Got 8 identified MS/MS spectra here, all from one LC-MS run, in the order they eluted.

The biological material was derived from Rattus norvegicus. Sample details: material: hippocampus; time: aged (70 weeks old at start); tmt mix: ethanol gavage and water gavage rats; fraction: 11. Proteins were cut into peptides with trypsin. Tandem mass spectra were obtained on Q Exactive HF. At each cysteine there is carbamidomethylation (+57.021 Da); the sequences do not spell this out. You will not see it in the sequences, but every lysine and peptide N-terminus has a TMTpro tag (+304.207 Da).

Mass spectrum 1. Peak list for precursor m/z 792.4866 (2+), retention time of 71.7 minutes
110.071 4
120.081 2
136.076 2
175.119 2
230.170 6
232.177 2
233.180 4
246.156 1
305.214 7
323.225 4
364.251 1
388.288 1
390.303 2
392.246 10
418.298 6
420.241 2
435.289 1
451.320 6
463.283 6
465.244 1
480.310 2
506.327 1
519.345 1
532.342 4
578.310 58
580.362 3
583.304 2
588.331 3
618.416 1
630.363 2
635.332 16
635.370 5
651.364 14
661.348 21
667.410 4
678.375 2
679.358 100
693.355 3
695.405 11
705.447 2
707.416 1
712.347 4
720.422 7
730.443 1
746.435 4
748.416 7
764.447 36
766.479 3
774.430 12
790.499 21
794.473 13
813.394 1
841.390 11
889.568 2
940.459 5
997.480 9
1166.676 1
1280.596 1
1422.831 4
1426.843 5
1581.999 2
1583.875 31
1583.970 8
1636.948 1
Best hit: LNYVPLEK
How sure: 90%
Runners-up: nothing close
Error: +0.4 ppm | Bond coverage: 6 of 7 | Protein's organism: Rattus norvegicus
Matched peaks:
110.071 4 none
120.081 2 none
136.076 2 Y immonium
175.119 2 none
230.170 6 none
232.177 2 none
233.180 4 none
246.156 1 none
305.214 7 tag ion
323.225 4 none
364.251 1 none
388.288 1 none
390.303 2 a1
392.246 10 none
418.298 6 b1
420.241 2 none
435.289 1 none
451.320 6 y1
463.283 6 none
465.244 1 none
480.310 2 none
506.327 1 none
519.345 1 none
532.342 4 b2
578.310 58 none
580.362 3 y2
583.304 2 none
588.331 3 none
618.416 1 none
630.363 2 none
635.332 16 none
635.370 5 none
651.364 14 none
661.348 21 none
667.410 4 a3
678.375 2 b3-NH3
679.358 100 none
693.355 3 none
695.405 11 b3
705.447 2 none
707.416 1 none
712.347 4 none
720.422 7 none
730.443 1 none
746.435 4 none
748.416 7 none
764.447 36 none
766.479 3 a4
774.430 12 none
790.499 21 y4
794.473 13 b4
813.394 1 none
841.390 11 none
889.568 2 y5
940.459 5 none
997.480 9 none
1166.676 1 y7
1280.596 1 none
1422.831 4 none
1426.843 5 none
1581.999 2 none
1583.875 31 none
1583.970 8 precursor
1636.948 1 none

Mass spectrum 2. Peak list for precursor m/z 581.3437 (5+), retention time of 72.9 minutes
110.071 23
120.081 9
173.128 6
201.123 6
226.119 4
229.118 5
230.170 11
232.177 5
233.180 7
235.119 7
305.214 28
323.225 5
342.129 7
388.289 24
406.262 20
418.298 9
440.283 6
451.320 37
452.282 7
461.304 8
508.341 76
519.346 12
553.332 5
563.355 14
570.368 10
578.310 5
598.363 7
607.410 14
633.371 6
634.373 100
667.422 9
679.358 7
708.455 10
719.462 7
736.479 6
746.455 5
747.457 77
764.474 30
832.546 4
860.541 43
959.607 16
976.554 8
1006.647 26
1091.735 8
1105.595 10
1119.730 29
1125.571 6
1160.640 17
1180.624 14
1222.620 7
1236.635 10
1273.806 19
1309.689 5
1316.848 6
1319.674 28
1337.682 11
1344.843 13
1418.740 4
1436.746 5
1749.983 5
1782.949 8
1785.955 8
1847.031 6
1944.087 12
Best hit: TLDLLVPPHKPDEMTVGK
How sure: 99%
Runners-up: nothing close
Error: +0.1 ppm | Bond coverage: 13 of 17
Matched peaks:
110.071 23 H immonium
120.081 9 none
173.128 6 internal-TV-CO
201.123 6 internal-TV
226.119 4 none
229.118 5 internal-LD
230.170 11 none
232.177 5 none
233.180 7 none
235.119 7 internal-PH
305.214 28 tag ion
323.225 5 none
342.129 7 internal-PDE
388.289 24 none
406.262 20 b1
418.298 9 none
440.283 6 none
451.320 37 y1
452.282 7 none
461.304 8 none
508.341 76 y2
519.346 12 b2
553.332 5 none
563.355 14 none
570.368 10 internal-HK
578.310 5 none
598.363 7 none
607.410 14 y3
633.371 6 none
634.373 100 b3
667.422 9 internal-PHK
679.358 7 none
708.455 10 y4
719.462 7 a4
736.479 6 none
746.455 5 none
747.457 77 b4
764.474 30 internal-PPHK
832.546 4 a5
860.541 43 b5
959.607 16 b6
976.554 8 internal-PPHKPD
1006.647 26 none
1091.735 8 none
1105.595 10 none
1119.730 29 none
1125.571 6 none
1160.640 17 none
1180.624 14 y8
1222.620 7 none
1236.635 10 none
1273.806 19 none
1309.689 5 none
1316.848 6 none
1319.674 28 none
1337.682 11 none
1344.843 13 none
1418.740 4 none
1436.746 5 none
1749.983 5 y10
1782.949 8 none
1785.955 8 none
1847.031 6 y11
1944.087 12 y12

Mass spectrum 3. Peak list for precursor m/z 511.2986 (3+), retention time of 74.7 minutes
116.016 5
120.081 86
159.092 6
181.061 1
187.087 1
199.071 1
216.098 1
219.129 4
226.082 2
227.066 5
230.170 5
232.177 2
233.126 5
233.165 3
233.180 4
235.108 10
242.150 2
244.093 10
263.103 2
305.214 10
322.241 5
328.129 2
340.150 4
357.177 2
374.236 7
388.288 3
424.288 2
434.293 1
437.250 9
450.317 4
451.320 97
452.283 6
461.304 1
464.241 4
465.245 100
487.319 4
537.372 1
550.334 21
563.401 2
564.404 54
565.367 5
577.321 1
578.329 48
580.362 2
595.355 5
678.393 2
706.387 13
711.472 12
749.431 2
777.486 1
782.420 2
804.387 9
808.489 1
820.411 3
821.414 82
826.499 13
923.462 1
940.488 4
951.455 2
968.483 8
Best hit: CIQDFLK
How sure: 99%
Runners-up: nothing close
Error: +0.9 ppm | Bond coverage: 6 of 6
Matched peaks:
116.016 5 none
120.081 86 F immonium
159.092 6 none
181.061 1 none
187.087 1 none
199.071 1 none
216.098 1 internal-QD-CO
219.129 4 none
226.082 2 none
227.066 5 none
230.170 5 none
232.177 2 none
233.126 5 none
233.165 3 none
233.180 4 none
235.108 10 internal-DF-CO
242.150 2 internal-IQ
244.093 10 internal-QD
263.103 2 internal-DF
305.214 10 tag ion
322.241 5 none
328.129 2 none
340.150 4 none
357.177 2 internal-IQD
374.236 7 none
388.288 3 none
424.288 2 none
434.293 1 y1-NH3
437.250 9 a1
450.317 4 none
451.320 97 y1
452.283 6 none
461.304 1 none
464.241 4 none
465.245 100 b1
487.319 4 none
537.372 1 none
550.334 21 a2
563.401 2 none
564.404 54 y2
565.367 5 none
577.321 1 none
578.329 48 b2
580.362 2 none
595.355 5 none
678.393 2 a3
706.387 13 b3
711.472 12 y3
749.431 2 none
777.486 1 none
782.420 2 none
804.387 9 b4-NH3
808.489 1 y4-H2O
820.411 3 none
821.414 82 b4
826.499 13 y4
923.462 1 none
940.488 4 a5
951.455 2 b5-NH3
968.483 8 b5

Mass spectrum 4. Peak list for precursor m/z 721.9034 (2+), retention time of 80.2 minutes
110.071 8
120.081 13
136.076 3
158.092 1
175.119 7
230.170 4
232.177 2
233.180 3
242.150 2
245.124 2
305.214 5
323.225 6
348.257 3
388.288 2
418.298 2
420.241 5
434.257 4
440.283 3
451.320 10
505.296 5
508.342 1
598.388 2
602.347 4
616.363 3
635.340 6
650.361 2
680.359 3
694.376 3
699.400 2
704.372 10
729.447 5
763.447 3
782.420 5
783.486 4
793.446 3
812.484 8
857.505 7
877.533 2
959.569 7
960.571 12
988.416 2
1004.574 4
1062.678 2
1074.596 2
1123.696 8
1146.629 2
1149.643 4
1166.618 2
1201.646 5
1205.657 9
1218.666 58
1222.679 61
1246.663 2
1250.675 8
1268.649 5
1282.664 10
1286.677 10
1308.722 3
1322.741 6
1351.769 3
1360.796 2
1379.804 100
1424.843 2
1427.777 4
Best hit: DM[Oxidation]ILQFISR
How sure: 90%
Runners-up: nothing close
Error: -0.1 ppm | Bond coverage: 4 of 8 | Protein's organism: Rattus norvegicus
Matched peaks:
110.071 8 none
120.081 13 F immonium
136.076 3 none
158.092 1 y1-NH3
175.119 7 y1
230.170 4 none
232.177 2 none
233.180 3 none
242.150 2 none
245.124 2 y2-NH3
305.214 5 tag ion
323.225 6 none
348.257 3 none
388.288 2 none
418.298 2 none
420.241 5 b1
434.257 4 none
440.283 3 none
451.320 10 none
505.296 5 none
508.342 1 none
598.388 2 none
602.347 4 none
616.363 3 b3-CH4SO
635.340 6 none
650.361 2 y5
680.359 3 b3
694.376 3 none
699.400 2 none
704.372 10 none
729.447 5 b4-CH4SO
763.447 3 y6
782.420 5 none
783.486 4 none
793.446 3 b4
812.484 8 none
857.505 7 b5-CH4SO
877.533 2 none
959.569 7 y8-CH4SO
960.571 12 none
988.416 2 none
1004.574 4 b6-CH4SO
1062.678 2 none
1074.596 2 none
1123.696 8 none
1146.629 2 none
1149.643 4 none
1166.618 2 none
1201.646 5 none
1205.657 9 none
1218.666 58 none
1222.679 61 none
1246.663 2 none
1250.675 8 b8-H2O
1268.649 5 none
1282.664 10 none
1286.677 10 none
1308.722 3 none
1322.741 6 none
1351.769 3 none
1360.796 2 none
1379.804 100 none
1424.843 2 none
1427.777 4 none

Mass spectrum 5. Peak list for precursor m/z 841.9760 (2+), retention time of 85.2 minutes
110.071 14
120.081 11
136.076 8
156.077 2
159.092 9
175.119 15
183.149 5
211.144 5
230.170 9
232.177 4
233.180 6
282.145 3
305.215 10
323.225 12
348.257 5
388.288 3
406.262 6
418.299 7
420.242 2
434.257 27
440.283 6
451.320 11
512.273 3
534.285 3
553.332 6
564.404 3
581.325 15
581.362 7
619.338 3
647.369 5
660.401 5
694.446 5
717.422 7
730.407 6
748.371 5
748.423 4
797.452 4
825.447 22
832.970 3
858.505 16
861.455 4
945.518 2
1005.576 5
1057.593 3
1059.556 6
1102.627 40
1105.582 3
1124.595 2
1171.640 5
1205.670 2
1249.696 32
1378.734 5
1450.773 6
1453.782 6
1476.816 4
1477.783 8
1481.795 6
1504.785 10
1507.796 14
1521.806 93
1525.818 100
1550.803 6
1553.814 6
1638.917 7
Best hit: EFPFPTTITAVR
How sure: 99%
Runners-up: nothing close
Error: +0.6 ppm | Bond coverage: 7 of 11
Matched peaks:
110.071 14 none
120.081 11 F immonium
136.076 8 none
156.077 2 none
159.092 9 none
175.119 15 y1
183.149 5 none
211.144 5 none
230.170 9 none
232.177 4 none
233.180 6 none
282.145 3 none
305.215 10 tag ion
323.225 12 none
348.257 5 none
388.288 3 none
406.262 6 a1
418.299 7 none
420.242 2 none
434.257 27 b1
440.283 6 none
451.320 11 none
512.273 3 none
534.285 3 none
553.332 6 a2
564.404 3 none
581.325 15 b2
581.362 7 none
619.338 3 none
647.369 5 none
660.401 5 y6
694.446 5 none
717.422 7 none
730.407 6 none
748.371 5 none
748.423 4 none
797.452 4 a4
825.447 22 b4
832.970 3 precursor-H2O^2
858.505 16 y8
861.455 4 none
945.518 2 none
1005.576 5 y9
1057.593 3 none
1059.556 6 none
1102.627 40 y10
1105.582 3 none
1124.595 2 b7
1171.640 5 none
1205.670 2 none
1249.696 32 y11
1378.734 5 none
1450.773 6 none
1453.782 6 none
1476.816 4 none
1477.783 8 none
1481.795 6 none
1504.785 10 none
1507.796 14 none
1521.806 93 none
1525.818 100 none
1550.803 6 none
1553.814 6 none
1638.917 7 none

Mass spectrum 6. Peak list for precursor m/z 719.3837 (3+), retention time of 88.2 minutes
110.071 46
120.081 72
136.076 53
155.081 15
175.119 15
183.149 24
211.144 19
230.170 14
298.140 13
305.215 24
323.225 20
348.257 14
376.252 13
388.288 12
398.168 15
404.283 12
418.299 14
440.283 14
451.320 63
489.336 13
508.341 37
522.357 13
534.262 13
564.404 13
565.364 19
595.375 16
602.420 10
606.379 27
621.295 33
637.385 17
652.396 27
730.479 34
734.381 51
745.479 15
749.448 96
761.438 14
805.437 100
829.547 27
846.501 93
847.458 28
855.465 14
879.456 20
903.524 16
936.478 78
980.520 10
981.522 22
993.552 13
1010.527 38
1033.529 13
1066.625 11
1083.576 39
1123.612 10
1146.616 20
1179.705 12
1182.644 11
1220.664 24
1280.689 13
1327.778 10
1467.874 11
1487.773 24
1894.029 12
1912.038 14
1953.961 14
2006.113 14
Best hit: ALNSDMPLYILSSSQGR
How sure: 99%
Runners-up: nothing close
Error: +1.1 ppm | Bond coverage: 11 of 16
Matched peaks:
110.071 46 none
120.081 72 none
136.076 53 Y immonium
155.081 15 none
175.119 15 y1
183.149 24 none
211.144 19 none
230.170 14 none
298.140 13 none
305.215 24 tag ion
323.225 20 none
348.257 14 a1
376.252 13 b1
388.288 12 none
398.168 15 none
404.283 12 none
418.299 14 none
440.283 14 none
451.320 63 none
489.336 13 b2
508.341 37 none
522.357 13 none
534.262 13 y5
564.404 13 none
565.364 19 none
595.375 16 none
602.420 10 none
606.379 27 none
621.295 33 y6
637.385 17 none
652.396 27 none
730.479 34 none
734.381 51 y7
745.479 15 none
749.448 96 none
761.438 14 none
805.437 100 b5
829.547 27 none
846.501 93 none
847.458 28 y8
855.465 14 none
879.456 20 none
903.524 16 none
936.478 78 b6
980.520 10 none
981.522 22 none
993.552 13 none
1010.527 38 y9
1033.529 13 b7
1066.625 11 none
1083.576 39 none
1123.612 10 y10
1146.616 20 b8
1179.705 12 none
1182.644 11 none
1220.664 24 y11
1280.689 13 none
1327.778 10 none
1467.874 11 none
1487.773 24 none
1894.029 12 none
1912.038 14 none
1953.961 14 none
2006.113 14 none

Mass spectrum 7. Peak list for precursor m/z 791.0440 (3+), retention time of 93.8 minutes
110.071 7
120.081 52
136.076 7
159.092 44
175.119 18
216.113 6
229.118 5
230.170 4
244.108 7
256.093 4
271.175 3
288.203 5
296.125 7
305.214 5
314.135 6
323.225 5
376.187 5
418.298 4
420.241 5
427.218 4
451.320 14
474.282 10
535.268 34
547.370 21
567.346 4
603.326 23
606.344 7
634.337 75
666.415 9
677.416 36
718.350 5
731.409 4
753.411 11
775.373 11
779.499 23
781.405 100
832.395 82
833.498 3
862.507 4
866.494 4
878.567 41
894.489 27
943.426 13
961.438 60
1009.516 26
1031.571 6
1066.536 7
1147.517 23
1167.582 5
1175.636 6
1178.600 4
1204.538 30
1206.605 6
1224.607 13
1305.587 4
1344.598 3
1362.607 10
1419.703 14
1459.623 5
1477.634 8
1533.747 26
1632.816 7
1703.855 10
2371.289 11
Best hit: DDVFLDGTGWEGGDEWIR
How sure: 99%
Runners-up: nothing close
Error: +0.5 ppm | Bond coverage: 17 of 17 | Protein's organism: Rattus norvegicus
Matched peaks:
110.071 7 none
120.081 52 F immonium
136.076 7 none
159.092 44 W immonium
175.119 18 y1
216.113 6 internal-GW-CO
229.118 5 internal-LD
230.170 4 none
244.108 7 internal-GW
256.093 4 none
271.175 3 y2-NH3
288.203 5 y2
296.125 7 none
305.214 5 tag ion
314.135 6 none
323.225 5 none
376.187 5 internal-FLD
418.298 4 none
420.241 5 b1
427.218 4 none
451.320 14 none
474.282 10 y3
535.268 34 b2
547.370 21 none
567.346 4 none
603.326 23 y4
606.344 7 a3
634.337 75 b3
666.415 9 none
677.416 36 none
718.350 5 y5
731.409 4 none
753.411 11 a4
775.373 11 y6
779.499 23 none
781.405 100 b4
832.395 82 y7
833.498 3 none
862.507 4 none
866.494 4 a5
878.567 41 none
894.489 27 b5
943.426 13 y8-H2O
961.438 60 y8
1009.516 26 b6
1031.571 6 none
1066.536 7 b7
1147.517 23 y9
1167.582 5 b8
1175.636 6 none
1178.600 4 none
1204.538 30 y10
1206.605 6 b9-H2O
1224.607 13 b9
1305.587 4 y11
1344.598 3 y12-H2O
1362.607 10 y12
1419.703 14 none
1459.623 5 y13-H2O
1477.634 8 y13
1533.747 26 none
1632.816 7 none
1703.855 10 none
2371.289 11 none
Probable co-eluting peptide: YVVLVPSELYAGVPEK/3 at m/z 791.13, with y1 (451.320) | b2 (567.346) | b3 (666.415) | y3 (677.416) | b4 (779.499) | b5 (878.567)

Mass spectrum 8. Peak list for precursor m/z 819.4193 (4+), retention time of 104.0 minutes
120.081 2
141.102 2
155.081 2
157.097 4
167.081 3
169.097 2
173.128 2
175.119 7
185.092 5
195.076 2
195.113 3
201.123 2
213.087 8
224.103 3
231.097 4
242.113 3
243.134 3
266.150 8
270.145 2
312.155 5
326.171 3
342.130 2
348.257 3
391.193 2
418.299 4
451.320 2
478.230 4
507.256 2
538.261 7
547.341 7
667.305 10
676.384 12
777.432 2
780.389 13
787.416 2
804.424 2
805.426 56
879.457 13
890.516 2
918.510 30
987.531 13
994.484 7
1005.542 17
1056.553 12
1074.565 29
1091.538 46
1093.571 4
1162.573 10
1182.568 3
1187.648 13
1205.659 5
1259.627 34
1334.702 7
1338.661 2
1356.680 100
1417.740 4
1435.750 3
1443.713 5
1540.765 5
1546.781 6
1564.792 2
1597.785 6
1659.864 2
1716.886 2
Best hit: LEEELSSLETELGPSPPAPDVLEFTDR
How sure: 99%
Runners-up: nothing close
Error: +0.5 ppm | Bond coverage: 24 of 26 | Protein's organism: Rattus norvegicus
Matched peaks:
120.081 2 F immonium
141.102 2 internal-PA-CO
155.081 2 internal-GP
157.097 4 internal-PS-CO
167.081 3 internal-PS-H2O
169.097 2 internal-PA
173.128 2 internal-LS-CO
175.119 7 y1
185.092 5 internal-PS
195.076 2 none
195.113 3 internal-PP
201.123 2 internal-LS
213.087 8 internal-PD
224.103 3 internal-GPS-H2O
231.097 4 internal-ET
242.113 3 internal-GPS
243.134 3 internal-EL
266.150 8 internal-PPA
270.145 2 none
312.155 5 internal-PDV
326.171 3 none
342.130 2 none
348.257 3 none
391.193 2 y3
418.299 4 b1
451.320 2 none
478.230 4 internal-PPAPD
507.256 2 none
538.261 7 y4
547.341 7 b2
667.305 10 y5
676.384 12 b3
777.432 2 a4
780.389 13 y6
787.416 2 b4-H2O
804.424 2 none
805.426 56 b4
879.457 13 y7
890.516 2 a5
918.510 30 b5
987.531 13 b6-H2O
994.484 7 y8
1005.542 17 b6
1056.553 12 none
1074.565 29 b7-H2O
1091.538 46 y9
1093.571 4 none
1162.573 10 y10
1182.568 3 none
1187.648 13 b8-H2O
1205.659 5 b8
1259.627 34 y11
1334.702 7 b9
1338.661 2 y12-H2O
1356.680 100 y12
1417.740 4 b10-H2O
1435.750 3 b10
1443.713 5 y13
1540.765 5 y14
1546.781 6 b11-H2O
1564.792 2 b11
1597.785 6 y15
1659.864 2 b12-H2O
1716.886 2 b13-H2O